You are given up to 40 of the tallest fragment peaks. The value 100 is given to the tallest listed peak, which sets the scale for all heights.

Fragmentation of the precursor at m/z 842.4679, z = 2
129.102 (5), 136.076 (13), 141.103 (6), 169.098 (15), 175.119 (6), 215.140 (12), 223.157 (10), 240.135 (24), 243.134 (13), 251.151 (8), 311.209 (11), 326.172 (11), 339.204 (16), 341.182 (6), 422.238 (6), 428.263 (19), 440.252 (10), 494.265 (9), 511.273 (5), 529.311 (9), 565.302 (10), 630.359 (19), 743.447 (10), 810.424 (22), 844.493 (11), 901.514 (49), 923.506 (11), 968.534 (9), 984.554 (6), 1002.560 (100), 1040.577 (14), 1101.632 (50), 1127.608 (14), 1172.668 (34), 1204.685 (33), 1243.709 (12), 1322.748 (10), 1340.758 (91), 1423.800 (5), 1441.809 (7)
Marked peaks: 1002.560 = y10; 1340.758 = y14; 1101.632 = y11; 901.514 = y9; 1172.668 = y12; 240.135 = int. PAA; 630.359 = y6; 428.263 = y4; 339.204 = int. PAAV; 169.098 = int. PA; 243.134 = b2; 1243.709 = y13; 215.140 = a2; 326.172 = b3-H2O; 844.493 = y8; 565.302 = b6-H2O; 1322.748 = y14-H2O; 743.447 = y7; 440.252 = int. PAAVT; 494.265 = b5-H2O; 529.311 = y5; 1441.809 = y15; 175.119 = y1; 341.182 = int. TPAA; 141.103 = int. PA-CO; 984.554 = y10-H2O; 1423.800 = y15-H2O
Suggested sequence: ELTPAAVTGTLTTPVGR - confident, 99%
Mods: none | Molecular formula: C73H126N20O25 | Precursor mass error: +0.6 ppm | Matched intensity: 78% | Backbone bonds with an ion: 13 of 16 | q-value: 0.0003

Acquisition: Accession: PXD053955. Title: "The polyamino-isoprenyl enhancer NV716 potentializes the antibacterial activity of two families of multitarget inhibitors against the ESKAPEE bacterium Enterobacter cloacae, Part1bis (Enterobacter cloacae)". Sample source (organism): Enterobacter cloacae. Sample conditions: strain: ATCC 23355; material: cell lysate; extract: streptavidin enrichment of click-labelled proteins. The proteins were cleaved with trypsin. The instrument in this experiment was Q Exactive Plus. Fragment m/z values are singly charged equivalents where a charge could be assigned, and as recorded otherwise.